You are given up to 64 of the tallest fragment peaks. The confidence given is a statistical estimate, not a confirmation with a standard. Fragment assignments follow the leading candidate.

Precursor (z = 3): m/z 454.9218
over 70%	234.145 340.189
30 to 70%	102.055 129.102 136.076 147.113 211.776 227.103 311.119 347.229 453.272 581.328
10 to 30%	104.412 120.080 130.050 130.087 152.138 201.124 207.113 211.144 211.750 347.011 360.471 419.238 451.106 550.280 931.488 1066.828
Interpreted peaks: y1 +K = 147.113 | y2 +S = 234.145 | y3 +L = 347.229 | y5 +AY = 581.328 | b2 +LP = 211.144 | b3 +E = 340.189 | b4 +L = 453.272 | y1-18 = 129.102 | y1-17 = 130.087 | LS internal = 201.124 | PE internal = 227.103 | imm. E = 102.055 | imm. Y = 136.076
Match: LPELLSEAYLSK (99%)
Mods: none; Error: -0.5 ppm; Bonds covered: 7 of 11; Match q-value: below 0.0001; Protein match: tRNA-2-methylthio-N(6)-dimethylallyladenosine synthase (miaB, O31778); Precursor neutral mass: 1361.744 Da; Residues whose order the peaks leave open: L1-P2, L5-E7, A8-Y9

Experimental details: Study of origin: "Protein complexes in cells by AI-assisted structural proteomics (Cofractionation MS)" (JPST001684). Organism: Bacillus subtilis subsp. subtilis str. 168. The sample: strain: 168. The protease here was trypsin. Instrument | Q Exactive.